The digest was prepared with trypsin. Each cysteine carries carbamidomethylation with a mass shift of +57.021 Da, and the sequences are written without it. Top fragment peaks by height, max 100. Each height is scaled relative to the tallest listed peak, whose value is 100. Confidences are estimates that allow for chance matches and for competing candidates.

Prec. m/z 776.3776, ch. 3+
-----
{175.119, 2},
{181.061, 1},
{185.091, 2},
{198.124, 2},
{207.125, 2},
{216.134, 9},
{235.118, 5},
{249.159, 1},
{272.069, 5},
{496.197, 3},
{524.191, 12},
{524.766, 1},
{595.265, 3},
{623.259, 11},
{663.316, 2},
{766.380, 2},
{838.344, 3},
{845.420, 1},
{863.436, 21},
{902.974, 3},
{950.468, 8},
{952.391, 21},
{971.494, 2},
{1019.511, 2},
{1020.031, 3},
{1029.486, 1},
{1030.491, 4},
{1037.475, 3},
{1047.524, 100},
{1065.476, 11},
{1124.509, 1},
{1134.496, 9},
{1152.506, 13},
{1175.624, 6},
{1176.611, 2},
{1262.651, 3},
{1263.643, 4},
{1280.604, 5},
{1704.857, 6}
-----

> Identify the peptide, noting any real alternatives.
  (ac)-SCPHVGSANLSKPSPTNNVYR [confident, 99%]

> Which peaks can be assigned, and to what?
{"175.119": "y1", "185.091": "internal PS", "198.124": "internal SK-H2O", "207.125": "internal PH-CO", "216.134": "internal SK", "235.118": "internal PH", "272.069": "b2-H2O", "496.197": "a4", "524.191": "b4", "595.265": "a5", "623.259": "b5", "766.380": "y6", "838.344": "b8", "845.420": "y7-H2O", "863.436": "y7", "950.468": "y8", "952.391": "b9", "1030.491": "y9-NH3", "1037.475": "a10", "1047.524": "y9", "1065.476": "b10", "1124.509": "a11", "1134.496": "b11-H2O", "1152.506": "b11", "1175.624": "y10", "1262.651": "y11", "1263.643": "y11 isotope", "1280.604": "b12", "1704.857": "y16"}

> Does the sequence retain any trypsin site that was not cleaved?
Missed sites: 0.

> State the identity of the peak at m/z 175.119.
m/z: 175.119 | Ion: y1 | Description: the last residue (R), charge 1+

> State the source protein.
Ubiquitin carboxyl-terminal hydrolase (SMACR_09023, A0A8S8ZXH7), residues 2 to 22.